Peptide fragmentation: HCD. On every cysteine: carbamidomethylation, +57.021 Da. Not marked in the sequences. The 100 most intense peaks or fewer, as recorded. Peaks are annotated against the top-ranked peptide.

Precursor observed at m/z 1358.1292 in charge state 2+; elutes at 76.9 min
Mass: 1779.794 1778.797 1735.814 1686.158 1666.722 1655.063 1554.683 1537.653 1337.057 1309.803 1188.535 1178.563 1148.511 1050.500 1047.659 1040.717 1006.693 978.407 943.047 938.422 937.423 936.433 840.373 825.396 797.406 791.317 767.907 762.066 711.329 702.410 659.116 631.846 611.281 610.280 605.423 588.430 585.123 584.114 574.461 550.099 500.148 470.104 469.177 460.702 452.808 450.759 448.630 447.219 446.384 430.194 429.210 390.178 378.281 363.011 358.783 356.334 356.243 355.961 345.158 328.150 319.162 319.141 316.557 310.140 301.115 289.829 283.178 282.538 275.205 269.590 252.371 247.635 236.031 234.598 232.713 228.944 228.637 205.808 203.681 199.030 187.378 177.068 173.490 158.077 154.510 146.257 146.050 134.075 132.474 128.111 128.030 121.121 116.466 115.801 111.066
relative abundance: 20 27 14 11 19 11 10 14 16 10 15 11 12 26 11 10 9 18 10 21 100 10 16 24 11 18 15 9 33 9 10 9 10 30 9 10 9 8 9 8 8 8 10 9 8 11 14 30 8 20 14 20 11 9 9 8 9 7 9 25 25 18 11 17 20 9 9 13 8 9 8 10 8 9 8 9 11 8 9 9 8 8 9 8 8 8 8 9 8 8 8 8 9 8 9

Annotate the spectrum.
301.12 (internal QGD) | 310.14 (internal PET-H2O) | 319.14 (b3) | 319.16 (y3) | 328.15 (internal PET) | 390.18 (b4) | 429.21 (y4-H2O) | 430.19 (y4-NH3) | 447.22 (y4) | 610.28 (y5) | 611.28 (y5 iso1) | 711.33 (y6) | 797.41 (a8) | 825.40 (b8) | 840.37 (y7) | 936.43 (b9-H2O) | 937.42 (y8) | 938.42 (y8 iso1) | 1050.50 (y9) | 1178.56 (y10) | 1188.54 (b11)

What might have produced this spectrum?
GNFAQLGHESFYWQLPETYQGDK (99%)

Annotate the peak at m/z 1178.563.
m/z: 1178.563 | Ion: y10 | Description: the last 10 residues (QLPETYQGDK), charge 1+

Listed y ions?
y3, y4, y5, y6, y7, y8, y9 and y10.